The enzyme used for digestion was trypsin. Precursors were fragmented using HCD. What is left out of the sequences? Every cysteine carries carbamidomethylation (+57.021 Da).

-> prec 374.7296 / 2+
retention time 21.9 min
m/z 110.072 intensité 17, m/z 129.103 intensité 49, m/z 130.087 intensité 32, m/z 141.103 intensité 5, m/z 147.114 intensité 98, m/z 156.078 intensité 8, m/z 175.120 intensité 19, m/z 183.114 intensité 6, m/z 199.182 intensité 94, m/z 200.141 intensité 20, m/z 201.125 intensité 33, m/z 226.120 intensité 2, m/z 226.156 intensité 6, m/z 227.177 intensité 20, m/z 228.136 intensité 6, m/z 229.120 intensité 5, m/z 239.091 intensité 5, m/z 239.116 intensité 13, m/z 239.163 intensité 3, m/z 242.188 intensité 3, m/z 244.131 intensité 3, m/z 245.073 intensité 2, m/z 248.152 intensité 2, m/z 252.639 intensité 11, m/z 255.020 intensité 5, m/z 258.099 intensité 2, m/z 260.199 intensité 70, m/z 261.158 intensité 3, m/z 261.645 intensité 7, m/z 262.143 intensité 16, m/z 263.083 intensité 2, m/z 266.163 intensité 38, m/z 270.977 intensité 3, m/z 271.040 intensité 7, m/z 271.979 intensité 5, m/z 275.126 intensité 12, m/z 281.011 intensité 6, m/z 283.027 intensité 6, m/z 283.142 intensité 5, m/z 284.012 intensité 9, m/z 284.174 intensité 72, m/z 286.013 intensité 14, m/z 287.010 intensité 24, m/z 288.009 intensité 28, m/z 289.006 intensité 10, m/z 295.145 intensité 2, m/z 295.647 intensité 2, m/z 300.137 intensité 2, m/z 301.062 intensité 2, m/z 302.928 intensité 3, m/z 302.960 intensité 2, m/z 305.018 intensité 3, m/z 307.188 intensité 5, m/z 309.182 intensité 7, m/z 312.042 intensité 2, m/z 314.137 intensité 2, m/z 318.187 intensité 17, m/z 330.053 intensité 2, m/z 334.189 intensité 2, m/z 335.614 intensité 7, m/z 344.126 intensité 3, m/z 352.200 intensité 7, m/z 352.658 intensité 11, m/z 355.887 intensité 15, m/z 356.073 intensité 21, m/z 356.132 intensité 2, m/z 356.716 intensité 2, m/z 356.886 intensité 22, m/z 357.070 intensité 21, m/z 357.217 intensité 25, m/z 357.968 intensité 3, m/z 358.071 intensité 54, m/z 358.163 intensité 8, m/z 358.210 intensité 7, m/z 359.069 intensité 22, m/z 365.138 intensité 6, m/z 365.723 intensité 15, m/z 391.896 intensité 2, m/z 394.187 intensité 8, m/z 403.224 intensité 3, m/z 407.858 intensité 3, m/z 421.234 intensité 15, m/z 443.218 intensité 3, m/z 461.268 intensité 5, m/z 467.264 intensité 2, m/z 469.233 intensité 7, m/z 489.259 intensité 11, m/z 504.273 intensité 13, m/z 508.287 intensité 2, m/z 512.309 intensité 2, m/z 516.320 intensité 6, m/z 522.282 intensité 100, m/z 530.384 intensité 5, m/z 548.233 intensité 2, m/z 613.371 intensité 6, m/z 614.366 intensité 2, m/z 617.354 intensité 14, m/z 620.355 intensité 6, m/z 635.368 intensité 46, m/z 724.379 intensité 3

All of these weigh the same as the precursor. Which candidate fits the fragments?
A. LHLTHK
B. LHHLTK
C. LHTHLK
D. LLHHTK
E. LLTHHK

Choice E (LLTHHK). How many b and y ions does each candidate match? 4 for A, 3 for B, 6 for C, 6 for D and 8 for E.

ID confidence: 98%
Interpreted peaks: y4 (522.282) | y1 (147.114) | a2 (199.182) | y2 (284.174) | y1-H2O (129.103) | y5 (635.368) | y2-H2O (266.163) | y1-NH3 (130.087) | b2 (227.177) | y5(2+) (318.187) | imm(H) (110.072) | precursor-H2O(2+) (365.723) | y3 (421.234) | y5-H2O (617.354) | y4-H2O (504.273) | int. TH (239.116) | int. HH (275.126) | int. LTHH (489.259) | y4-H2O(2+) (252.639) | y4(2+) (261.645) | y5-H2O(2+) (309.182) | int. LTH (352.200) | y3-H2O (403.224) | int. LTH-H2O (334.189)